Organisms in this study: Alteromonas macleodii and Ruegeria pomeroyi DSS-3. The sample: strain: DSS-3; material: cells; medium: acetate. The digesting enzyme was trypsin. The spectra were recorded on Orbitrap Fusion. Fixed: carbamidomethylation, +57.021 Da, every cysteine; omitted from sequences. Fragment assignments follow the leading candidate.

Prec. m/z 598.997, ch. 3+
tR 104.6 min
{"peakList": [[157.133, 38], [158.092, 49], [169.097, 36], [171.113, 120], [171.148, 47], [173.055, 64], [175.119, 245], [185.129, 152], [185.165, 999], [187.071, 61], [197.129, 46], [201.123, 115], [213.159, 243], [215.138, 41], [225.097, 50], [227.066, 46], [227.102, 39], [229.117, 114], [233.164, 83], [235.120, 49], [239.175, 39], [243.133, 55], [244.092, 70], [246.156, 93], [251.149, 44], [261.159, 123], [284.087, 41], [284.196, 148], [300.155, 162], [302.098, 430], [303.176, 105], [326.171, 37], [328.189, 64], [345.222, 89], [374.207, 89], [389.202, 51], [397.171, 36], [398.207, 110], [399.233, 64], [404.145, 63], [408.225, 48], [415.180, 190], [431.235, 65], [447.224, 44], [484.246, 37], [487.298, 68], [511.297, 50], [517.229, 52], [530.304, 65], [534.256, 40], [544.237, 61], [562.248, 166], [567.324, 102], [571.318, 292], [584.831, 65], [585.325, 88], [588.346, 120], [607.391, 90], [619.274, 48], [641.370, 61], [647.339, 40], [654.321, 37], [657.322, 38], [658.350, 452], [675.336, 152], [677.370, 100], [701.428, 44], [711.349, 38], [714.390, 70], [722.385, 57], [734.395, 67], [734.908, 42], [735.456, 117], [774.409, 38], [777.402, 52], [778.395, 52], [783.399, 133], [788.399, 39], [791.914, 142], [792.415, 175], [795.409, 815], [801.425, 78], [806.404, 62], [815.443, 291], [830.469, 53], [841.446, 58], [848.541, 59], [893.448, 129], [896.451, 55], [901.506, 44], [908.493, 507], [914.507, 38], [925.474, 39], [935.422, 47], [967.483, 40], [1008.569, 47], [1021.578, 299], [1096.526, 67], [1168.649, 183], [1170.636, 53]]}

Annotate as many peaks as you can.
175.119 = y1, 246.156 = y2, 345.222 = y3, 571.318 = y5, 658.350 = y6, 795.409 = y7, 398.207 = y7(2+), 908.493 = y8, 1021.578 = y9, 511.297 = y9(2+), 1168.649 = y10, 584.831 = y10(2+), 641.370 = y11(2+), 734.395 = y13(2+), 791.914 = y14(2+), 841.446 = y15(2+), 213.159 = b2, 328.189 = b3, 774.409 = b7, 158.092 = y1-NH3, 777.402 = y7-H2O, 389.202 = y7-H2O(2+), 783.399 = y14-NH3(2+), 185.165 = a2, 171.113 = int(VA), 173.055 = int(DG), 187.071 = int(GE), 201.123 = int(EV-CO), 215.138 = int(EL-CO), 225.097 = int(HS), 227.102 = int(PE), 229.117 = int(EV), 233.164 = int(LF-CO), 243.133 = int(EL), 251.149 = int(IH), 261.159 = int(LF), 284.087 = int(DGE-H2O), 300.155 = int(GEL), 302.098 = int(DGE), 326.171 = int(PEV), 415.180 = int(DGEL), 447.224 = int(GELF), 792.415 = y14(2+) M+1

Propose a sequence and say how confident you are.
IVDGELFLIHSPEVAR
Conf.: firm
Probable second peptide in the scan: RIEPAFSVSEFVQGAR/3 at m/z 598.31, with 303.176 = y3, 399.233 = b3, 431.235 = y4, 530.304 = y5, 567.324 = b5, 677.370 = y6, 714.390 = b6, 801.425 = b7, 893.448 = y8